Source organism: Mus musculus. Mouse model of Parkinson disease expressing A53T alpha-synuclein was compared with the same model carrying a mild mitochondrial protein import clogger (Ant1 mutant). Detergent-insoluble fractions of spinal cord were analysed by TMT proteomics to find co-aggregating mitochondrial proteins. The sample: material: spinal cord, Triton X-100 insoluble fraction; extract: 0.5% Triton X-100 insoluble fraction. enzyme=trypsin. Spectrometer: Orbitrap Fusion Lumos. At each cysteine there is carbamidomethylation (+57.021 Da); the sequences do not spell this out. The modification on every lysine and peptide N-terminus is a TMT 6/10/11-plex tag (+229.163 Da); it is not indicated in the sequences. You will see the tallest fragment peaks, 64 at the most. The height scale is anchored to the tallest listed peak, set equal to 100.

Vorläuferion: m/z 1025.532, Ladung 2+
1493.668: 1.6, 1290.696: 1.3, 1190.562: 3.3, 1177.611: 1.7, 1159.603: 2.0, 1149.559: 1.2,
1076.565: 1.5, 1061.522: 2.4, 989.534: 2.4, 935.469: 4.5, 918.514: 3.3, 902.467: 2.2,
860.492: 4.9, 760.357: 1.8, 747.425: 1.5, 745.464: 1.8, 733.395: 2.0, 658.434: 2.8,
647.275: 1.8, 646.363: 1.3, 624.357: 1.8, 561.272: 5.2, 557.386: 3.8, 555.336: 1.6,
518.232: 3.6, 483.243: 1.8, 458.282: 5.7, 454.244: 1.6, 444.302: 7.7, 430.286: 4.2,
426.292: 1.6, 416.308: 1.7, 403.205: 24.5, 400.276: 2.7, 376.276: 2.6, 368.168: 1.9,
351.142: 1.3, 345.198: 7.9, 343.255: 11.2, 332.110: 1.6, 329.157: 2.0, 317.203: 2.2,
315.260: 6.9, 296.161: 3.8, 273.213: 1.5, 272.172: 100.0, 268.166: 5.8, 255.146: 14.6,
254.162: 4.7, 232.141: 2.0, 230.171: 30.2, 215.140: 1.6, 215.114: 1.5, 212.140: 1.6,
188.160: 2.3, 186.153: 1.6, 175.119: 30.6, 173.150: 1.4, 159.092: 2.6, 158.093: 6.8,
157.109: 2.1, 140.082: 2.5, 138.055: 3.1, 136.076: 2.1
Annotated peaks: 157.11: y1-18 | 158.09: y1-17 | 175.12: y1 | 215.11: y2-17 | 230.17: whole tag | 232.14: y2 | 315.26: a1 | 329.16: y3-17 | 332.11: int SDE | 343.26: b1 | 403.21: y4 | 416.31: a2 | 426.29: b2-18 | 444.30: b2 | 518.23: y5 | 557.39: b3 | 647.28: y6 | 658.43: b4 | 745.46: b5 | 760.36: y7 | 860.49: b6 | 989.53: b7 | 1061.52: y10 | 1076.57: b8 | 1159.60: b9-18 | 1177.61: b9 | 1190.56: y11 | 1290.70: b10 | 1493.67: y14
Sequence: LTLTSDESTLIEDGNGR
Confidence: very high
Not ruled out: none
Mods: only the fixed ones; Elemental formula: C82[13C]4H145N22[15N]O34; Intensity explained: 45%; Bonds covered: 15 of 16; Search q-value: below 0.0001; Protein's organism: Mus musculus; Measured neutral mass: 2049.049 Da; Residues whose order the peaks leave open: G14-N15